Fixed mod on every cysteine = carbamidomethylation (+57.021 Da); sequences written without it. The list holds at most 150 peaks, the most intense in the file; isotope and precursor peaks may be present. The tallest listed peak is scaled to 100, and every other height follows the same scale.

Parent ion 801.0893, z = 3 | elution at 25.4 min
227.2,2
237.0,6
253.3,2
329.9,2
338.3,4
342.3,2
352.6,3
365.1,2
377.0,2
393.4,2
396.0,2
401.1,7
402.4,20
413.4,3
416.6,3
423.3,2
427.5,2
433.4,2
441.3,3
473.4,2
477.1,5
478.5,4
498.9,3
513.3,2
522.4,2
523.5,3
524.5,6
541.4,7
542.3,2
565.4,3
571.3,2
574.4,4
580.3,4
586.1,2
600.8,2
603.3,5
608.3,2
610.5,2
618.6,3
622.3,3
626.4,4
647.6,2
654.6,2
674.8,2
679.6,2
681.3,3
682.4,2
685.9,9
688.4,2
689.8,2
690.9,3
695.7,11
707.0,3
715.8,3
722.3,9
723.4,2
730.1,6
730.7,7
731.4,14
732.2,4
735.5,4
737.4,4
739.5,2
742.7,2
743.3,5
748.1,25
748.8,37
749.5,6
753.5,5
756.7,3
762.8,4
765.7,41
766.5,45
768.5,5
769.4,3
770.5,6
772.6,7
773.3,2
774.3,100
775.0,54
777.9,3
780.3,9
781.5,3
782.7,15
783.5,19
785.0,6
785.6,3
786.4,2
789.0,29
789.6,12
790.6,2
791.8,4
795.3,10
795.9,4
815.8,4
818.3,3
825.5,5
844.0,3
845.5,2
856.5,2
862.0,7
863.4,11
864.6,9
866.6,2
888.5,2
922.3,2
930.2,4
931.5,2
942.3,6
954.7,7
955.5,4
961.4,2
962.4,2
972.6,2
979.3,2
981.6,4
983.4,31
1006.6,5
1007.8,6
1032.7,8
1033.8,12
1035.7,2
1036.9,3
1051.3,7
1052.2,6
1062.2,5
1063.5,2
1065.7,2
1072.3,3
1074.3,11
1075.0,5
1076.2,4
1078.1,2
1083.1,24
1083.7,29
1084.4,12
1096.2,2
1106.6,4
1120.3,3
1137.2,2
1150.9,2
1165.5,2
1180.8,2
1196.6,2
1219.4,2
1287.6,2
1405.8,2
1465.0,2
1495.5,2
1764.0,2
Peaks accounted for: 735.5 [y7], 863.4 [y8 +K], 603.3 [y12²⁺], 862.0 [y17²⁺], 983.4 [y20²⁺ +GNA], 1032.7 [y21²⁺ +V], 1083.1 [y22²⁺ +T], 722.3 [y22³⁺], 237.0 [b2 +VH], 1196.6 [b12], 1074.3 [y22-H2O²⁺], 774.3 [b8-H2O], 795.3 [precursor-H2O³⁺]
Proposed peptide: VHTVGNAIM[Oxidation]SGIGIGDKPVTGYAK (prob. 0.90)
Elemental formula: C105H173N29O33S
Explained intensity: 23%
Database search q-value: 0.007
Residues the ladder does not order: V1-H2, G5-A7, I8-I12, G13-D16, P18-K24

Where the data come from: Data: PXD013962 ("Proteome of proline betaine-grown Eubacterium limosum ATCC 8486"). Biological source: Eubacterium limosum. Experimental condition: strain: ATCC 8486; material: cells; medium: defined medium with 50 mM proline betaine; treatment: growth substrate proline betaine. The digestion used trypsin. Run on Orbitrap Fusion. MS2 resolution: low (0.5 m/z tolerance).